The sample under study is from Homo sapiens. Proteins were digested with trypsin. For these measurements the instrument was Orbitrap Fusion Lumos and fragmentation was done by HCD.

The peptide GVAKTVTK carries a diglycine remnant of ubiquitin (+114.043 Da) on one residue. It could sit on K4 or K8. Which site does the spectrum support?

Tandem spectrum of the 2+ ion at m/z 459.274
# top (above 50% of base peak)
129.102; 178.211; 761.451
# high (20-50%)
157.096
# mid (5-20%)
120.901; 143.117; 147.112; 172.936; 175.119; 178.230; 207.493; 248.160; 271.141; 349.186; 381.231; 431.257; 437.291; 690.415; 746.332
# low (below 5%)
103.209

The signal assigned to y1 at 147.112 and y2 at 248.160 is compatible with K4 and not with K8. Assigned site K4: GVAK[+114.0429]TVTK.

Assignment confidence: firm, 98%
Labelled peaks:
m/z 129.10: a2
m/z 761.45: y6
m/z 157.10: b2
m/z 690.42: y5
m/z 248.16: y2
m/z 381.23: y6²⁺
m/z 147.11: y1